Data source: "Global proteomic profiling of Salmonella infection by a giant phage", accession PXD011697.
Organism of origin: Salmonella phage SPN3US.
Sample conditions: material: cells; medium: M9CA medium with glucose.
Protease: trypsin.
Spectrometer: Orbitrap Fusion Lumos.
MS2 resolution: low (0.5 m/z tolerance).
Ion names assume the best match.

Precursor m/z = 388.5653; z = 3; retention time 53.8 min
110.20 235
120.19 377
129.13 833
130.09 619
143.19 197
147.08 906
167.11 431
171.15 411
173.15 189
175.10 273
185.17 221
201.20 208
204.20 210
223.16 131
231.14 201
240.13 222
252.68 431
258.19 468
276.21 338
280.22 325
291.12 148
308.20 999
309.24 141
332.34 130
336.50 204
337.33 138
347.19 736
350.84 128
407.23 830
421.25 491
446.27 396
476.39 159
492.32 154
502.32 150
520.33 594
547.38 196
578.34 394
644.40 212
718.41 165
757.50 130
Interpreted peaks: y1 = 147.08 | y2 = 276.21 | y3 = 347.19 | y4 = 446.27 | y5 = 547.38 | y6 = 644.40 | y7 = 757.50 | y8 2+ = 476.39 | b3 = 407.23 | b3 2+ = 204.20 | b4 = 520.33 | b6 = 718.41 | y1-H2O = 129.13 | b4-H2O = 502.32 | b6-H2O 2+ = 350.84 | a2 = 185.17 | a4 = 492.32
Matches:
* VLH[+57.0215]LPTVAEK - 90%
Chemical formula: C53H90N14O15
Monoisotopic mass: 1162.6710 Da
Bonds covered: 8 of 9
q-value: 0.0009
Precursor neutral mass: 1162.674 Da
Order not shown by the fragments: V1-L2